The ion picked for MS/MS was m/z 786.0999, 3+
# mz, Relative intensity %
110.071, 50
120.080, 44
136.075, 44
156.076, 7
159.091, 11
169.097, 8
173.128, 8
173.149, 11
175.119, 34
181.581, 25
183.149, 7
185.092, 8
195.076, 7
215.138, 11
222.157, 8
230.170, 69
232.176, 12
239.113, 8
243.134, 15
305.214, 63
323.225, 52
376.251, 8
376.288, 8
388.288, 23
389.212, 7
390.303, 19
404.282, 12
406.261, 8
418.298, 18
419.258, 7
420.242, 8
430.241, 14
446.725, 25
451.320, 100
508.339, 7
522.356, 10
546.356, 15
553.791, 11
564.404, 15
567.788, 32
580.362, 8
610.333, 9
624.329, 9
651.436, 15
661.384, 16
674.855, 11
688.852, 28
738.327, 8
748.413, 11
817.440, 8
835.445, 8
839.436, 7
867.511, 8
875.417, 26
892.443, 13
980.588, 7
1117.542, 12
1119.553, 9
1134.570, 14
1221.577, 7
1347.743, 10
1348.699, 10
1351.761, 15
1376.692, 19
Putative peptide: [TMTpro]-SNRDDLELELSESLK[TMTpro] - very strong, 99%
Modified residues: a TMTpro tag on the N-terminus and a TMTpro tag on K15 | Monoisotopic mass: 2355.2779 Da | Precursor mass error: +0.0 ppm | Explained intensity: 37% | Cleavages seen: 10 of 14 | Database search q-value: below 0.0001 | Taxon: Mus musculus | Observed mass: 2355.278 Da | Order not fixed by the main ion series: S1-D4, S11-E12
Identified fragments: cleaved tag at 305.21; b4^2 at 389.21; b5^2 at 446.73; y1 at 451.32; y2 at 564.40; b7^2 at 567.79; b8^2 at 624.33; y3 at 651.44; b9^2 at 688.85; y12-NH3^2 at 839.44; y5 at 867.51; b5-NH3 at 875.42; b5 at 892.44; y6 at 980.59; b7-NH3 at 1117.54; b7 at 1134.57; a9 at 1348.70; y9 at 1351.76; b9 at 1376.69

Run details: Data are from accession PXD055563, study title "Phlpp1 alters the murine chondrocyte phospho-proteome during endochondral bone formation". Source organism: Mus musculus. The sample: material: chondrocytes; extract: total protein (unenriched); fraction: 06. Peptides were produced with trypsin as the protease. Measurements were performed with Orbitrap Fusion Lumos as the instrument.